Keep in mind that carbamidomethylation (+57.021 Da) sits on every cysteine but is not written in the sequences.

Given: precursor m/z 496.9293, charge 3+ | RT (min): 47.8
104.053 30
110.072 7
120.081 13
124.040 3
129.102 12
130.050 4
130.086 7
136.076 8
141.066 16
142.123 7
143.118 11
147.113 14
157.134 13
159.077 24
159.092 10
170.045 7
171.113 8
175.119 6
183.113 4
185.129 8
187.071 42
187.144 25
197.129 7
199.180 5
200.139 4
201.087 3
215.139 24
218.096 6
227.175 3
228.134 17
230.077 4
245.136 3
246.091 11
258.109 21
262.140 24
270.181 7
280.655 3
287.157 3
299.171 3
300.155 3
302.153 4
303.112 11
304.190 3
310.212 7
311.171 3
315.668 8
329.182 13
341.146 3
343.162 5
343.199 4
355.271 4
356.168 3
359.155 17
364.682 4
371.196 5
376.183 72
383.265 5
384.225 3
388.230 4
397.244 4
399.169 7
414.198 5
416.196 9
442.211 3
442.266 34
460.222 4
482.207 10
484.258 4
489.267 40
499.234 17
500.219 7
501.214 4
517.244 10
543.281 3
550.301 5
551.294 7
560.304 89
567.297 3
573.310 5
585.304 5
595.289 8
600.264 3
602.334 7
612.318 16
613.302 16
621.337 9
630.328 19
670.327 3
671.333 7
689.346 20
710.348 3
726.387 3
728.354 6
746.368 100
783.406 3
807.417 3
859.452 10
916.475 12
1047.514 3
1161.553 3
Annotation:
ion	m/z
y1+	147.11
y2+	262.14
y3+	376.18
y4+	489.27
y4++	245.14
y5+	560.30
y5++	280.66
y6+	689.35
y7+	746.37
y8+	859.45
y9+	916.48
y10+	1047.51
y11+	1161.55
b2+	215.14
b4+	442.27
b5+	573.31
b6+	630.33
y1-H2O+	129.10
y1-NH3+	130.09
y3-NH3+	359.16
y5-NH3+	543.28
y6-H2O+	671.33
y7-H2O+	728.35
y7-H2O++	364.68
b2-H2O+	197.13
b3-H2O+	310.21
b6-H2O+	612.32
b6-NH3+	613.30
b7-NH3+	726.39
b8-NH3+	783.41
a2+	187.14
a6+	602.33
internal GL-CO	143.12
internal AI-CO	157.13
internal GE-CO	159.08
internal GL	171.11
internal AI	185.13
internal GE	187.07
internal LN-CO	200.14
internal EA	201.09
internal NM-CO	218.10
internal LN	228.13
internal ND	230.08
internal NM	246.09
internal GEA	258.11
internal AIN	299.17
internal LGE	300.16
internal MGL	302.15
internal NMG	303.11
internal TLN-H2O	311.17
internal TLN	329.18
internal IND	343.16
internal AIND	414.20
internal LNMG	416.20
internal TLNM	460.22
imm(M)	104.05
Proposed peptide: ITLNMGLGEAINDK, very high, 99%
Chemical formula: C63H109N17O22S
Theoretical neutral mass: 1487.7654 Da
Precursor mass error: +0.5 ppm
Cleavages seen: 12 of 13
Protein's organism: Cupriavidus necator
Precursor neutral mass: 1487.766 Da
Stretches of unproven order: I1-T2

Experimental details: Derived from Cupriavidus necator H16. Cleaved with trypsin. The spectra come from Q Exactive HF, and fragmentation was by HCD.